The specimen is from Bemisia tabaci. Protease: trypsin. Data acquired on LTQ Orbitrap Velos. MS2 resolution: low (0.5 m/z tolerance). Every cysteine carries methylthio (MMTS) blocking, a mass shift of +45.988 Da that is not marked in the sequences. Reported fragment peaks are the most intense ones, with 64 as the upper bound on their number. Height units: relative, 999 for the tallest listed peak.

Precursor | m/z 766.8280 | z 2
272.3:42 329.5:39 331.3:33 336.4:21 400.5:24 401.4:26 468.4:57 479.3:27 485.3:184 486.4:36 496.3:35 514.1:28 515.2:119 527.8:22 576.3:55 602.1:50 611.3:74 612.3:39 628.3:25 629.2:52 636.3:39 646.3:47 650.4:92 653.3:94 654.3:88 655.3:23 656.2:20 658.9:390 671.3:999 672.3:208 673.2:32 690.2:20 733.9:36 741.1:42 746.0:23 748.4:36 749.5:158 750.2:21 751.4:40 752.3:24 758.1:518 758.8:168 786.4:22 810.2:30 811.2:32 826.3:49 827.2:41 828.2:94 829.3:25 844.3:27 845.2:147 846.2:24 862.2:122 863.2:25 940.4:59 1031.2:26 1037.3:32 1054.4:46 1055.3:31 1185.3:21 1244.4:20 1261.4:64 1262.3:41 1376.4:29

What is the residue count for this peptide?
A total of 14 residues.

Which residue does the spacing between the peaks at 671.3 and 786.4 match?
The spacing comes out at 115.1. That corresponds to aspartate (D), residue mass 115.0.

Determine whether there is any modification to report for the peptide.
No modifications to list.

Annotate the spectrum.
671.3  y_6
758.1  prec-H2O++
658.9  y_12++
672.3  y_6 isotope
485.3  y_4
758.8  prec-NH3++
845.2  b_8-NH3
862.2  b_8
653.3  y_6-H2O
1261.4  b_12
940.4  y_9-NH3
576.3  b_5
826.3  y_8-NH3
1054.4  y_10-NH3
1262.3  b_12 isotope
486.4  y_4 isotope
1055.3  y_10-NH3 isotope
844.3  b_8-H2O
479.3  y_9++
1031.2  b_10-NH3
863.2  b_8 isotope
846.2  b_8-NH3 isotope
786.4  y_7
1244.4  b_12-NH3
690.2  b_6

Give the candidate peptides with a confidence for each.
SENMNNGDGEGRPR
Assignment confidence: very high
Not ruled out: none

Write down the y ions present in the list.
y4, y6, y7, y9 and y12.

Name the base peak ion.
m/z 671.3 = y_6; the last 6 residues (GEGRPR), charge 1+.

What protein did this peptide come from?
CSD domain-containing protein (BEMITA_LOCUS4728, A0A9P0F1Y9), residues 219 to 232.

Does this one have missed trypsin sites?
Missed sites: 0.